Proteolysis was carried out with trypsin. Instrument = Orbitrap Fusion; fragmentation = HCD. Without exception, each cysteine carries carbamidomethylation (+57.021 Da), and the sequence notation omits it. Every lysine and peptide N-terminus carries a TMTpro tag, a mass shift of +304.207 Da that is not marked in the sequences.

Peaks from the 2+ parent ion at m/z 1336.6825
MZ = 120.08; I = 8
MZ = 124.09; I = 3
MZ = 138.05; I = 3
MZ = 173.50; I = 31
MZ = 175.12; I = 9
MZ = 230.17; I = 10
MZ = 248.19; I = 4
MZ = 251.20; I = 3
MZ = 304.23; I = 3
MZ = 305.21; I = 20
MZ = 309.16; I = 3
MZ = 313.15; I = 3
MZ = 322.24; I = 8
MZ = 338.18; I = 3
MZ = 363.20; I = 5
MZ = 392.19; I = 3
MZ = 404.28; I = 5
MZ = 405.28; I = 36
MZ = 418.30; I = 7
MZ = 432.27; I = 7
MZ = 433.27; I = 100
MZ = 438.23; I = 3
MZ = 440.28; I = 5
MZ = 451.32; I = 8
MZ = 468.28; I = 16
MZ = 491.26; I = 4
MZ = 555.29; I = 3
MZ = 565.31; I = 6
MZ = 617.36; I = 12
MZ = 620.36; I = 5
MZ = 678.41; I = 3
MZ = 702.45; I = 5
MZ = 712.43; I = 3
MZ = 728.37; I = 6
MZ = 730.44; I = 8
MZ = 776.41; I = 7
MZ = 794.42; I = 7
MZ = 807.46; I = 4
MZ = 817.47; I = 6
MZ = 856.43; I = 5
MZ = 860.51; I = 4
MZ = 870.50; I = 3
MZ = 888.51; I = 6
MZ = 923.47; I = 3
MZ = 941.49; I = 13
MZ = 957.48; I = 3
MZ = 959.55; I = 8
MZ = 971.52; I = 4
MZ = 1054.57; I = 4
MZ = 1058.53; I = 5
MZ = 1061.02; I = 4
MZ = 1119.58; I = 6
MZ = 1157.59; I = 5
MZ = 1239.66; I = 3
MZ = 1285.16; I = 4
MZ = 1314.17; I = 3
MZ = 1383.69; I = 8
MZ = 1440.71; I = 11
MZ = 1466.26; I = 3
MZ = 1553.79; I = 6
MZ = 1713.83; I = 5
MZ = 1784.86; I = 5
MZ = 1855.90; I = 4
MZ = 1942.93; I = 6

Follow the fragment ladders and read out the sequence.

The precursor appears at m/z 1336.6825 with charge 2+; its neutral mass is 2671.350 Da.

y ladder as read from the C-terminus, with water plus a proton (19.018) as the base:
y1 175.12: +156.10 = R
y2 338.18: +163.06 = Y
y 565.31: +227.13 = perhaps A + R, or L/I + N, or Q + V (order unknown)
y 728.37: +163.06 = Y
y 856.43: +128.06 = Q
y 957.48: +101.05 = T
y 1058.53: +101.05 = T
y 1157.59: +99.06 = V
y 1383.69: +226.10 = perhaps E + P (order unknown)
y 1440.71: +57.02 = G
y 1553.79: +113.08 = L/I
y 1713.83: +160.04 = C(+57.02)
y 1784.86: +71.03 = A
y 1855.90: +71.04 = A
y 1942.93: +87.03 = S
Step from the final y ion to the whole peptide (MH+): 729.43 = an unread stretch

b ladder, starting at 1.007 for a proton, read from the N-terminus:
b1 433.27: +432.26 = Q with the terminal +304.21
b3 617.36: +184.09 = perhaps P + S (order unknown)
b4 730.44: +113.08 = L/I
b5 817.47: +87.03 = S
b6 888.51: +71.04 = A
b7 959.55: +71.04 = A
b8 1119.58: +160.03 = C(+57.02)

Reading, N- to C-terminus: Q[184.09]LSAACLG[226.10]VTTQY[227.13]YR (unresolved stretches are given as masses). Mass does not tell L from I, so L stands for either.

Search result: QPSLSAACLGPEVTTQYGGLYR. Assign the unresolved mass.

- PS: calculated 184.085, observed 184.09
- PE: calculated 226.095, observed 226.10
- GGL: calculated 227.127, observed 227.13
Total: 2671.360 Da calculated, 2671.350 Da from the precursor.

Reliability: 0.99
Assignments:
175.12,y1
305.21,cleaved tag
338.18,y2
405.28,a1
433.27,b1
491.26,y4-NH3
565.31,y5
617.36,b3
702.45,a4
712.43,b4-H2O
728.37,y6
730.44,b4
817.47,b5
856.43,y7
860.51,a6
870.50,b6-H2O
888.51,b6
957.48,y8
959.55,b7
1058.53,y9
1119.58,b8
1157.59,y10
1383.69,y12
1440.71,y13
1553.79,y14
1713.83,y15
1784.86,y16
1855.90,y17
1942.93,y18